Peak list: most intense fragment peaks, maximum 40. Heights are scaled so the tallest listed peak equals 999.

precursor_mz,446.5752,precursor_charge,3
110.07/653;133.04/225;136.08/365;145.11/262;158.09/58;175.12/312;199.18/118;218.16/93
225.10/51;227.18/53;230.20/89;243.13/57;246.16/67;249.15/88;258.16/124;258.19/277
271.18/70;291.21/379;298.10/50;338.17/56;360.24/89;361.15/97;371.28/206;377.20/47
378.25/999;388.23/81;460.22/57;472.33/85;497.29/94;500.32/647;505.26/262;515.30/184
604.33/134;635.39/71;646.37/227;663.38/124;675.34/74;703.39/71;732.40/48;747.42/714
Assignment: (itraq4)-LIEYC(cam)HSK(itraq4) (confidence 0.99)
Calculated monoisotopic mass: 1336.7053 Da; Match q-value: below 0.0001; Order not shown by the fragments: none
Matched peaks: 110.07 -> Imm-H; 133.04 -> Imm-C(cam); 136.08 -> Imm-Y; 145.11 -> cleaved tag; 225.10 -> int HS; 230.20 -> a1; 243.13 -> int IE; 249.15 -> y3-H2O^2; 258.16 -> y3^2; 258.19 -> b1; 291.21 -> y1; 298.10 -> int C(cam)H; 338.17 -> y4^2; 360.24 -> y2-H2O; 371.28 -> b2; 378.25 -> y2; 472.33 -> a3; 497.29 -> y3-H2O; 500.32 -> b3; 515.30 -> y3; 635.39 -> a4; 663.38 -> b4; 675.34 -> y4

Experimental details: The material is from Mus musculus. The sample: material: sperm; itraq mix: Cmtm4 knockout and wild type. The digest was prepared with trypsin. The instrument used was Q Exactive.